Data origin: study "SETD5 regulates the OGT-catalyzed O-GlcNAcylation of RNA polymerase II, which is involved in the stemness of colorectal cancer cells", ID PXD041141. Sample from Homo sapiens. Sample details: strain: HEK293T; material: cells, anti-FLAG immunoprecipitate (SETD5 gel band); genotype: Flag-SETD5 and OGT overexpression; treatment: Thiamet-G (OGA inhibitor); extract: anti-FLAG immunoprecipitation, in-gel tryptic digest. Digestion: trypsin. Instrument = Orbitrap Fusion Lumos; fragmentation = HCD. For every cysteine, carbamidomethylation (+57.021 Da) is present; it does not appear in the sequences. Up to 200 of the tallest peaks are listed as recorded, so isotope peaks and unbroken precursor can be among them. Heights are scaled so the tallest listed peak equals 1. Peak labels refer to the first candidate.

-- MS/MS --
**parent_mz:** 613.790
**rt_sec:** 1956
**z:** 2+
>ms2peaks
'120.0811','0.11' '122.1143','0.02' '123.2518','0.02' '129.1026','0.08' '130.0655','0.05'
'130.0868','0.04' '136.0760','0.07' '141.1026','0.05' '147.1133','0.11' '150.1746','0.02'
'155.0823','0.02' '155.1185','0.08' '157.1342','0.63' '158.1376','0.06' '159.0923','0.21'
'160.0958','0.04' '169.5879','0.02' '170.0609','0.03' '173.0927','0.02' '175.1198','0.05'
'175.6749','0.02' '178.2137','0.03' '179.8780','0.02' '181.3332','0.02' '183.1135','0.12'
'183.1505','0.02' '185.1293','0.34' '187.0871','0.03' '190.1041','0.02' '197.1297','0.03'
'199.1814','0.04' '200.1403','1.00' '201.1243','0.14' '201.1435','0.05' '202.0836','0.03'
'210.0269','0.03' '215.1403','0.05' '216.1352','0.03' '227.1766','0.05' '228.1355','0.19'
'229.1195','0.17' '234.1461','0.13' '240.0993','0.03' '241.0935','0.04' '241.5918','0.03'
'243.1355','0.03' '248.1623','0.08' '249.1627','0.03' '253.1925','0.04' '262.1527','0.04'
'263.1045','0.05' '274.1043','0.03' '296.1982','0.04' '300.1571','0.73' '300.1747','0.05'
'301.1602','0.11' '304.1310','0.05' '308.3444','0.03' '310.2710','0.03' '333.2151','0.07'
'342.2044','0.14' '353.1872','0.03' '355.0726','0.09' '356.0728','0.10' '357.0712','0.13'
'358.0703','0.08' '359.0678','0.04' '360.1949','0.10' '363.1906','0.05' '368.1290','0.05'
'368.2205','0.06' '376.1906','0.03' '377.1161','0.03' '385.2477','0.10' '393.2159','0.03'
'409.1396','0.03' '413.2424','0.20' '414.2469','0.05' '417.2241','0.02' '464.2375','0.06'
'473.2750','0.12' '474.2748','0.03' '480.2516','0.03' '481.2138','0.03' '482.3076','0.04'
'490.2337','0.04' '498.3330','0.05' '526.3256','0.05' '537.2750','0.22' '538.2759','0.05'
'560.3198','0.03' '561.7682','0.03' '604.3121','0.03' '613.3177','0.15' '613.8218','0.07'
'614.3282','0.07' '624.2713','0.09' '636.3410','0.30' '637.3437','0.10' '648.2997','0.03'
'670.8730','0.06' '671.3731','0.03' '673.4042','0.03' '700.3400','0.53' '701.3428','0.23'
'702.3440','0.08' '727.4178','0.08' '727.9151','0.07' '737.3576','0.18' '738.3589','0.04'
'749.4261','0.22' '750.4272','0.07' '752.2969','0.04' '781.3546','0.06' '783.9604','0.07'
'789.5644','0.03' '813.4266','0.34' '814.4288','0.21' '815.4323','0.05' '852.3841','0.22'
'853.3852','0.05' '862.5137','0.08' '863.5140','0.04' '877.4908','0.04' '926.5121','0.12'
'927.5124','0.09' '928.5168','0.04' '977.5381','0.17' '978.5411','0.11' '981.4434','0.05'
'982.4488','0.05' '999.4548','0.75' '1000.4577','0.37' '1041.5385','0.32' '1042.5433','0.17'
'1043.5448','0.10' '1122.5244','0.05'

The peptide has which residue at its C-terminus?
Lysine, symbol K.

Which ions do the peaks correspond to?
200.1403: a2
999.4548: y8
1000.4577: y8 M+1
852.3841: y7
228.1355: b2
737.3576: y6
120.0811: imm(F)
147.1133: y1
624.2713: y5
248.1623: y2
129.1026: y1-18
464.2375: y4
201.1435: a2 M+1
982.4488: y8-18 M+1
853.3852: y7 M+1
981.4434: y8-18
363.1906: y3
130.0868: y1-17
738.3589: y6 M+1
490.2337: b4
376.1906: internal IFD
377.1161: internal CTD

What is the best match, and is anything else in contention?
  NIFDLCTDTK, secure, 99%
Likely also present: ALDLLYGM(ox)VSK [z=2] - b2 185.1293, y2 234.1461, b3 300.1571, y3 333.2151, b4 413.2424, y4 480.2516, b5 526.3256, y5 537.2750, y6 700.3400, y7 813.4266, y8 926.5121, y9 1041.5385